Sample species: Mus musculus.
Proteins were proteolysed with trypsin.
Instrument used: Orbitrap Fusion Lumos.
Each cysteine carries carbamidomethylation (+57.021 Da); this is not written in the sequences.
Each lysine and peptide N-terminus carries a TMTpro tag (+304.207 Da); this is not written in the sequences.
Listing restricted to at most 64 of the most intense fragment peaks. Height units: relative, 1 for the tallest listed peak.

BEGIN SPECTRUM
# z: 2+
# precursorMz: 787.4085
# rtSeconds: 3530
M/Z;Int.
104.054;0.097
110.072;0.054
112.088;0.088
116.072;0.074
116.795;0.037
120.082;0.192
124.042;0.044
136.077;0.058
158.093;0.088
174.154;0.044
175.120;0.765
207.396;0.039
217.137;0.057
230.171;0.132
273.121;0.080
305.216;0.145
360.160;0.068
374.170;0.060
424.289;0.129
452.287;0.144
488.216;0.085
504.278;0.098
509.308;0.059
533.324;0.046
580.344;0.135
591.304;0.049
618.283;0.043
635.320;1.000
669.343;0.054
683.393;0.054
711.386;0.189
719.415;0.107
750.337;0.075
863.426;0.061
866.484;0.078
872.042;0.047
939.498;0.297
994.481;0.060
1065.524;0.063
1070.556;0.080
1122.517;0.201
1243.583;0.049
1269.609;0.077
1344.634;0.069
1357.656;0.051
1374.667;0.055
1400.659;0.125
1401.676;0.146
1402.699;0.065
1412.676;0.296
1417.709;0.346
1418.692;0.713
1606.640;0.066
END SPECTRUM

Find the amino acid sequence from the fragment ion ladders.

The precursor's neutral mass is 1572.802 Da, given m/z 787.4085 and charge 2+.

y-ion series, C-terminus onward, starting at 19.018 (water plus a proton):
y1 175.120: +156.102 = R
y 504.278: +329.158 = a gap of unknown composition
y 635.320: +131.042 = M
y 750.337: +115.017 = D
y 863.426: +113.089 = L/I
y 994.481: +131.055 = M
y 1065.524: +71.043 = A
Final y -> MH+: 508.29 = maybe F + G, after taking off the terminal +304.21; order not shown

Beginning at a proton (1.007), read the b ions from the N-terminus:
b1 452.287: +451.280 = F with the terminal +304.21
b2 509.308: +57.021 = G
b3 580.344: +71.036 = A
b4 711.386: +131.042 = M
b6 939.498: +228.112 = maybe D + L/I, or E + V, or M + P; order not shown

These singly charged ions give only part of the sequence: FGAMLDM{329.158}R. Mass does not tell L from I, so L stands for either.

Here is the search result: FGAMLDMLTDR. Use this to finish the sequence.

329.158 = LTD (calculated 329.159)
Its calculated mass is 1572.796 Da, and the precursor gives 1572.802.

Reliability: 0.99
Ions assigned: imm(M) = 104.054, imm(R-NH3) = 112.088, imm(F) = 120.082, y1-NH3 = 158.093, y1 = 175.120, y2-NH3 = 273.121, cleaved tag = 305.216, int. MLD = 360.160, y3-NH3 = 374.170, a1 = 424.289, b1 = 452.287, y4 = 504.278, b2 = 509.308, b3 = 580.344, y5-NH3 = 618.283, y5 = 635.320, a4 = 683.393, b4 = 711.386, y6 = 750.337, y7 = 863.426, b6 = 939.498, y8 = 994.481, y9 = 1065.524, y10 = 1122.517